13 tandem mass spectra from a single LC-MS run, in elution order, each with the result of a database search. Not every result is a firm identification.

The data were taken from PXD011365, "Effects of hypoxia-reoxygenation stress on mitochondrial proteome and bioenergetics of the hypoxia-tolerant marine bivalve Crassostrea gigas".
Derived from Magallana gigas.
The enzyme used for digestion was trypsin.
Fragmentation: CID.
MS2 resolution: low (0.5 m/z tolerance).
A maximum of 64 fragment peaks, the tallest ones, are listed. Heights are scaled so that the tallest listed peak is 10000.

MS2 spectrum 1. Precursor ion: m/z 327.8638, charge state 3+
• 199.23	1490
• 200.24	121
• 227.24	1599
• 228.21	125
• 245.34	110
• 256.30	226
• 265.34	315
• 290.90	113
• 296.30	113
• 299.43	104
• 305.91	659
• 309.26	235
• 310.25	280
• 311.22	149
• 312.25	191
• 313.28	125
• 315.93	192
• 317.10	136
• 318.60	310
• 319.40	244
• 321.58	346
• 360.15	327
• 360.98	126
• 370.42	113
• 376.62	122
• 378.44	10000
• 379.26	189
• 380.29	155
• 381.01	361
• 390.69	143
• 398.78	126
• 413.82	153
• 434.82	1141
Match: unknown

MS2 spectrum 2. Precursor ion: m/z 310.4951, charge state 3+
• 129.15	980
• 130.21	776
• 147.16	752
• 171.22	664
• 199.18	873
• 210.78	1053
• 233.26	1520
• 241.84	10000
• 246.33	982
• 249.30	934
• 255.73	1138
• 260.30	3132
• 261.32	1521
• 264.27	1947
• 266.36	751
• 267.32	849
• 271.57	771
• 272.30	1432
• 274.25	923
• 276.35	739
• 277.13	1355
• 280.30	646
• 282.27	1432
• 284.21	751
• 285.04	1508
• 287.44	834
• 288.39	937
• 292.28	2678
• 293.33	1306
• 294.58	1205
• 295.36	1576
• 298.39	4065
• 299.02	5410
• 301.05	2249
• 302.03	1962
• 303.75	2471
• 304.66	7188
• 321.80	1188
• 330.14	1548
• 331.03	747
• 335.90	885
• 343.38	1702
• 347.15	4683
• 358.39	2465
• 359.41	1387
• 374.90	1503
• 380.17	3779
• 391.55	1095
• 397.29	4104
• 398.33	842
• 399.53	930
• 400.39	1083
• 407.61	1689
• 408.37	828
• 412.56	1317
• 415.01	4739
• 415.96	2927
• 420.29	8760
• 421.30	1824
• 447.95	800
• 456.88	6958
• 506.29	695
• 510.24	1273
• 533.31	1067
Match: C(+57.02)HVLC(+57.02)LK
Match confidence: 0.50
Peak labels: 147.16 = y1, 260.30 = y2, 420.29 = y3, 533.31 = y4, 267.32 = y4²⁺, 298.39 = b2, 397.29 = b3, 510.24 = b4, 255.73 = b4²⁺, 335.90 = b5²⁺, 280.30 = b2-H2O, 304.66 = precursor-H2O³⁺, 398.33 = b3 isotope, 421.30 = y3 isotope

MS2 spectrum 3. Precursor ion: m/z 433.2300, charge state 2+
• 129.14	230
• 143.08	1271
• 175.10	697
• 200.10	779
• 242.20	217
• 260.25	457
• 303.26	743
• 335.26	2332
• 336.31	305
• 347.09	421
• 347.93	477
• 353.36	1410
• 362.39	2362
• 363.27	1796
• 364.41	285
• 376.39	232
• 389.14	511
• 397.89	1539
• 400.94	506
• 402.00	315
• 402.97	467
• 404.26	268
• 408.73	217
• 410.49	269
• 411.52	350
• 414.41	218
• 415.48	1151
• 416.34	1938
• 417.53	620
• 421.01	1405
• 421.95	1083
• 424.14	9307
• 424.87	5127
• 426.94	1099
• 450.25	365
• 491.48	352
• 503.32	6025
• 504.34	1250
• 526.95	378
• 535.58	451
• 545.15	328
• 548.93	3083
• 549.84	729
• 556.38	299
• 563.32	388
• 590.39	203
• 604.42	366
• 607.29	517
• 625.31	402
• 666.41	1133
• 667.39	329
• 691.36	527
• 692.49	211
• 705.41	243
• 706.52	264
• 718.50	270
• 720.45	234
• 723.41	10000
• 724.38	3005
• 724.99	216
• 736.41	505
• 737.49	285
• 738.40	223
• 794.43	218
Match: AAGYSLQR
Match confidence: 0.99
Peak labels: 175.10 = y1, 303.26 = y2, 416.34 = y3, 503.32 = y4, 666.41 = y5, 723.41 = y6, 362.39 = y6²⁺, 794.43 = y7, 397.89 = y7²⁺, 143.08 = b2, 200.10 = b3, 450.25 = b5, 563.32 = b6, 691.36 = b7, 705.41 = y6-H2O, 353.36 = y6-H2O²⁺, 424.14 = precursor-H2O²⁺, 417.53 = y3 isotope, 504.34 = y4 isotope, 667.39 = y5 isotope, 692.49 = b7 isotope, 724.38 = y6 isotope

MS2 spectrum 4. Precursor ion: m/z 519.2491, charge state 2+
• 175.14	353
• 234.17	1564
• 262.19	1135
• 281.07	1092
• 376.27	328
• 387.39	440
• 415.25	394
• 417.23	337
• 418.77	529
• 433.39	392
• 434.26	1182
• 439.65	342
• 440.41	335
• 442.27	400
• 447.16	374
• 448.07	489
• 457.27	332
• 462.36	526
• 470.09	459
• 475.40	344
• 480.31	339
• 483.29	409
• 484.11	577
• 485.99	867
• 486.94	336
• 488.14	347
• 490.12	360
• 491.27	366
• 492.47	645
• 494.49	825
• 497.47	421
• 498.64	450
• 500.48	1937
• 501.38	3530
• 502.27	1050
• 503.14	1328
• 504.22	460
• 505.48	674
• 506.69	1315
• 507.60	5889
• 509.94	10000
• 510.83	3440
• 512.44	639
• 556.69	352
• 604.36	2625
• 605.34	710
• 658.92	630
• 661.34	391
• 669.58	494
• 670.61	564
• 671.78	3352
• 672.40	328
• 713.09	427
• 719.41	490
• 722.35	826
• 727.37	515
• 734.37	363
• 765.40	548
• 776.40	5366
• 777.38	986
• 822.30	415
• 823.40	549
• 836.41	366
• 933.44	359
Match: unassigned

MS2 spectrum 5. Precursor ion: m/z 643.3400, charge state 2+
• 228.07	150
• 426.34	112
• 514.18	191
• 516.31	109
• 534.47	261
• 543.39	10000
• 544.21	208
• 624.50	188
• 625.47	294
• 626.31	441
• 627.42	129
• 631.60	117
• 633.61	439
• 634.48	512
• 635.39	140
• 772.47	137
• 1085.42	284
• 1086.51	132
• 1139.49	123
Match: SLPSEQQQQLK
Match confidence: 0.90
Peak labels: 516.31 = y4, 1085.42 = y9, 543.39 = y9²⁺, 514.18 = b5, 1139.49 = b10, 626.31 = y5-H2O, 534.47 = y9-H2O²⁺, 625.47 = b6-NH3, 634.48 = precursor-H2O²⁺, 1086.51 = y9 isotope

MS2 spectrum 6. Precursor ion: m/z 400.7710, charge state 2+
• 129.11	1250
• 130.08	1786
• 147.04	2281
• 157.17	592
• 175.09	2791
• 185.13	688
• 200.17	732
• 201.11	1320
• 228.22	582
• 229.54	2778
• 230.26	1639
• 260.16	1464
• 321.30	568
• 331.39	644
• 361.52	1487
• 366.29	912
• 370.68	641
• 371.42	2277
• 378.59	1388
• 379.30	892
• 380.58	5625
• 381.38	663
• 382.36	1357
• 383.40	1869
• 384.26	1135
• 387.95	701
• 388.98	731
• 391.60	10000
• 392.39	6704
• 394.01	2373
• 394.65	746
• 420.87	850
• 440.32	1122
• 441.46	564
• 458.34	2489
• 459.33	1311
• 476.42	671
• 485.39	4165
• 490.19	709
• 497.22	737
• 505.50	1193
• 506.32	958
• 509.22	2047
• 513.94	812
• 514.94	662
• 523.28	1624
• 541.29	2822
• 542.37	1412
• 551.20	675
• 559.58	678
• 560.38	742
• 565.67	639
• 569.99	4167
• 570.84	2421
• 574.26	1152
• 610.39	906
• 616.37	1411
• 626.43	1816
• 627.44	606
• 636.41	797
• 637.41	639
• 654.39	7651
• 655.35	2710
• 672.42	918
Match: unknown

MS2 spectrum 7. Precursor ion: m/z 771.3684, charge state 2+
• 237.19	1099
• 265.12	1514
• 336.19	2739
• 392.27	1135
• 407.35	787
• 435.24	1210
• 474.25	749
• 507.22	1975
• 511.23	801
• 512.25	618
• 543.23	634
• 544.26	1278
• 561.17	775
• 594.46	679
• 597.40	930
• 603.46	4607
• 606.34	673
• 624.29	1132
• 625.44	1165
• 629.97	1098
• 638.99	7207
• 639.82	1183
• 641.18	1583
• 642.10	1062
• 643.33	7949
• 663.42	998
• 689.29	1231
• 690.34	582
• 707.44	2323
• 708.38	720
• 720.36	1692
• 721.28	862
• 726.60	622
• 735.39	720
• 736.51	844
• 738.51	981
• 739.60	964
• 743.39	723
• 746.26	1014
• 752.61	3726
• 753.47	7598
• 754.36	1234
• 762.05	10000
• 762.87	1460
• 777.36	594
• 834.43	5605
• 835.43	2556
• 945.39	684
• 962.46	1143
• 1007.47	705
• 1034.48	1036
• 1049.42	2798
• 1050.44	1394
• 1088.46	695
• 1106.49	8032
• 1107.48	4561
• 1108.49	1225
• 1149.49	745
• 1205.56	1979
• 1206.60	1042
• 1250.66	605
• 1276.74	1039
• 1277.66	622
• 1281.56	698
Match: TYAVGSQGGGGVDTSGK picked at isotope +1
Match confidence: 0.90
Peak labels: 392.27 = y4, 507.22 = y5, 606.34 = y6, 663.42 = y7, 720.36 = y8, 777.36 = y9, 834.43 = y10, 962.46 = y11, 1049.42 = y12, 1106.49 = y13, 1205.56 = y14, 603.46 = y14²⁺, 1276.74 = y15, 638.99 = y15²⁺, 265.12 = b2, 336.19 = b3, 435.24 = b4, 707.44 = b7, 1034.48 = b12, 1149.49 = b13, 1250.66 = b14, 945.39 = y11-NH3, 1088.46 = y13-H2O, 594.46 = y14-H2O²⁺, 629.97 = y15-H2O²⁺, 474.25 = b5-H2O, 561.17 = b6-H2O, 689.29 = b7-H2O, 746.26 = b8-H2O, 237.19 = a2, 407.35 = a4, 762.05 = precursor-H2O²⁺, 708.38 = b7 isotope, 721.28 = y8 isotope, 835.43 = y10 isotope, 1050.44 = y12 isotope, 1107.48 = y13 isotope, 1206.60 = y14 isotope, 1277.66 = y15 isotope

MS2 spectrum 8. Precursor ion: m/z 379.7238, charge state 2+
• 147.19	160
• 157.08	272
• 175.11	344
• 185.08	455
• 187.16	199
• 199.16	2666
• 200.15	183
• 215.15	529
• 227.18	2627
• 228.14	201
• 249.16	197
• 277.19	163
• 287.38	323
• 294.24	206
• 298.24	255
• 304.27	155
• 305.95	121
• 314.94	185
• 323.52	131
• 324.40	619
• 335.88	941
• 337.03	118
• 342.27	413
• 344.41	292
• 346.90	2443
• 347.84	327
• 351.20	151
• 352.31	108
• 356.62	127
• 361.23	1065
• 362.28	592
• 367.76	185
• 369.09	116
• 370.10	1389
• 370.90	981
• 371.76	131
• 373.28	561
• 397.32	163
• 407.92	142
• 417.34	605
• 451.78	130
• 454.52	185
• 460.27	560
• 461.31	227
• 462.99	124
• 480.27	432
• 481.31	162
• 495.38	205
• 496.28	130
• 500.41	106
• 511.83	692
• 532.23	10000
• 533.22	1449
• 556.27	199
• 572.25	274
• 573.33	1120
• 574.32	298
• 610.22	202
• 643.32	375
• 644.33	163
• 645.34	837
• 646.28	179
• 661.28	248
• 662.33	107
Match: unknown

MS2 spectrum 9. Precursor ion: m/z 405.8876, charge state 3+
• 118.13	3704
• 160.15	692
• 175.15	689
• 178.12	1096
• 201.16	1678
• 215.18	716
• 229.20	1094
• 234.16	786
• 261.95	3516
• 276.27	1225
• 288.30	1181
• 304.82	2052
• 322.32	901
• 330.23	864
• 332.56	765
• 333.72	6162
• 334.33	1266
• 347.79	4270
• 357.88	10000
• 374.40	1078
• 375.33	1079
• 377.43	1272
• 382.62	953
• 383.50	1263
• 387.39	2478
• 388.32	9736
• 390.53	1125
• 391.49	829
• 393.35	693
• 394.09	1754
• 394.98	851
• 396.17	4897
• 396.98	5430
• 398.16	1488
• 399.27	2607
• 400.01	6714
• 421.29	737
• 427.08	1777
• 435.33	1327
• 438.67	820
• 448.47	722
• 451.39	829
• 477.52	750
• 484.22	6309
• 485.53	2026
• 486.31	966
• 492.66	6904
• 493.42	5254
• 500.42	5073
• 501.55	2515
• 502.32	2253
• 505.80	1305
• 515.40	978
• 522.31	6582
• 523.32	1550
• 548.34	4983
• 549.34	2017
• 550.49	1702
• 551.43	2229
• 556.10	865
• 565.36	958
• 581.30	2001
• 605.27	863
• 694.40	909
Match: not identified

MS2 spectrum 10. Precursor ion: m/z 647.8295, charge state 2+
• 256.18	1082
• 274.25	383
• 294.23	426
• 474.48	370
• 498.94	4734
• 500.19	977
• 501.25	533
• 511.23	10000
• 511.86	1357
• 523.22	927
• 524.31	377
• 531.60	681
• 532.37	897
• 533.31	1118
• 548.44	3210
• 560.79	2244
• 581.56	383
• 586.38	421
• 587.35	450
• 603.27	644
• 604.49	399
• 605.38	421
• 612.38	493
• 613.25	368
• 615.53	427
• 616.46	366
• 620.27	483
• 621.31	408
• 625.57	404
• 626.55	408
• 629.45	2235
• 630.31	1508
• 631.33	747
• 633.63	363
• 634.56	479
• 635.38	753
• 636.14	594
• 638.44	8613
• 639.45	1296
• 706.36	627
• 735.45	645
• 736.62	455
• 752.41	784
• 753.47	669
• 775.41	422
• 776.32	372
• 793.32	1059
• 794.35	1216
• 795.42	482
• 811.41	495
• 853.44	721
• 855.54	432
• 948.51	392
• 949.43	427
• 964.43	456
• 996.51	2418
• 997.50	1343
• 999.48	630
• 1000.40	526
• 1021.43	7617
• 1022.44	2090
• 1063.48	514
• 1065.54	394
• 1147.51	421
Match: SSVPAFTEEVTK
Match confidence: 0.85
Peak labels: 605.38 = y5, 706.36 = y6, 853.44 = y7, 1021.43 = y9, 511.23 = y9²⁺, 560.79 = y10²⁺, 274.25 = b3, 948.51 = b9, 587.35 = y5-H2O, 256.18 = b3-H2O, 638.44 = precursor-H2O²⁺, 1022.44 = y9 isotope

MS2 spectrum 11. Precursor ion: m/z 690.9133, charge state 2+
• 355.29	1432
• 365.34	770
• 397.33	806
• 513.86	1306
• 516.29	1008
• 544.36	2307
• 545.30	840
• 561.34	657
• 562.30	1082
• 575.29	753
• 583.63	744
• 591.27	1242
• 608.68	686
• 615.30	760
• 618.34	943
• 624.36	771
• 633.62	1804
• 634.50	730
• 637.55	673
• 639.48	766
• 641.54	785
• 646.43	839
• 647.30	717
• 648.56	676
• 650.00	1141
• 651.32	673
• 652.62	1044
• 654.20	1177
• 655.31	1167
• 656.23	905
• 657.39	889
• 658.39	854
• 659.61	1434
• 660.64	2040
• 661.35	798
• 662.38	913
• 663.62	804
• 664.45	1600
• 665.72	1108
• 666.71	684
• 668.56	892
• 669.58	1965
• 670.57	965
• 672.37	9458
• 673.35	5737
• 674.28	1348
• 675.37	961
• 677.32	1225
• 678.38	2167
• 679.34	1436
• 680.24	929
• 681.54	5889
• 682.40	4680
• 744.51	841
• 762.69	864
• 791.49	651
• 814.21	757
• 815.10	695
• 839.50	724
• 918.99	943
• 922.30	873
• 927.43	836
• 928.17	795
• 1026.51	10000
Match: unassigned

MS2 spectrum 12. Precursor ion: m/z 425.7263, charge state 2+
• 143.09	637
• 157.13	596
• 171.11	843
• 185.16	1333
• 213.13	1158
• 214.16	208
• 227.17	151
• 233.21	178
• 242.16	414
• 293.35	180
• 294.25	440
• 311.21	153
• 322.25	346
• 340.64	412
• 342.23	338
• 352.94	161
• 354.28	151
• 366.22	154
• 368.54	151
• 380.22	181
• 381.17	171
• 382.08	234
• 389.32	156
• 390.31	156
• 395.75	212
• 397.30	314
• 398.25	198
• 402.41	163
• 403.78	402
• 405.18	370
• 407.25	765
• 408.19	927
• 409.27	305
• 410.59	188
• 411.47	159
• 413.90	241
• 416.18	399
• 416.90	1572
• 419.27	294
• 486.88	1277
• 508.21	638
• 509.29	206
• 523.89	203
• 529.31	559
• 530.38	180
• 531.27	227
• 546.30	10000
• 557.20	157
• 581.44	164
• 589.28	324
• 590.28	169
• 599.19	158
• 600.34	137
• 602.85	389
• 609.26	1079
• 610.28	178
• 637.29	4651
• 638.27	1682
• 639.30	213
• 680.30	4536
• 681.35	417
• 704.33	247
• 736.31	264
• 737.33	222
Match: no peptide assigned

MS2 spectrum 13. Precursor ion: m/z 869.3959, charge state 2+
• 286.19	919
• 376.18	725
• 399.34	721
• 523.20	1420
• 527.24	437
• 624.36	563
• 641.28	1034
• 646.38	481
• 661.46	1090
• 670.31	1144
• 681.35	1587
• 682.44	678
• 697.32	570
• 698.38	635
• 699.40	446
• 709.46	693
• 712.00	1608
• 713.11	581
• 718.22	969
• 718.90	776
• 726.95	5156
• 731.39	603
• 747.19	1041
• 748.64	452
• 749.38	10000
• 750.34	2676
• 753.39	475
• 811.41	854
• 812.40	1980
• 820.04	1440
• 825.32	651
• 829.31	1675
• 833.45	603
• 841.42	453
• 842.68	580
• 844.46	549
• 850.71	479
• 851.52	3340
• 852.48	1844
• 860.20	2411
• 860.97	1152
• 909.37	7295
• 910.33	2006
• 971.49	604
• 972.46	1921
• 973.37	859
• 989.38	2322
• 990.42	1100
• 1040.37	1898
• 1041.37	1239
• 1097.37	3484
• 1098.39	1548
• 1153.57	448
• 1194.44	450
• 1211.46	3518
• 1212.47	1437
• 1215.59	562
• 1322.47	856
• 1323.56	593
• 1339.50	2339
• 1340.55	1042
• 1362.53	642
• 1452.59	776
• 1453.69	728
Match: VWIQNGMC(+57.02)PEFNSR
Match confidence: 0.99
Peak labels: 376.18 = y3, 523.20 = y4, 749.38 = y6, 909.37 = y7, 1040.37 = y8, 1097.37 = y9, 1211.46 = y10, 1339.50 = y11, 1452.59 = y12, 726.95 = y12²⁺, 820.04 = y13²⁺, 286.19 = b2, 399.34 = b3, 527.24 = b4, 641.28 = b5, 698.38 = b6, 829.31 = b7, 989.38 = b8, 1215.59 = b10, 1362.53 = b11, 731.39 = y6-H2O, 1194.44 = y10-NH3, 1322.47 = y11-NH3, 661.46 = y11-H2O²⁺, 624.36 = b5-NH3, 681.35 = b6-NH3, 812.40 = b7-NH3, 971.49 = b8-H2O, 670.31 = a6 or y11²⁺, 860.20 = precursor-H2O²⁺, 682.44 = b6-NH3 isotope, 750.34 = y6 isotope, 910.33 = y7 isotope, 990.42 = b8 isotope, 1041.37 = y8 isotope, 1098.39 = y9 isotope, 1212.47 = y10 isotope, 1323.56 = y11-NH3 isotope, 1340.55 = y11 isotope, 1453.69 = y12 isotope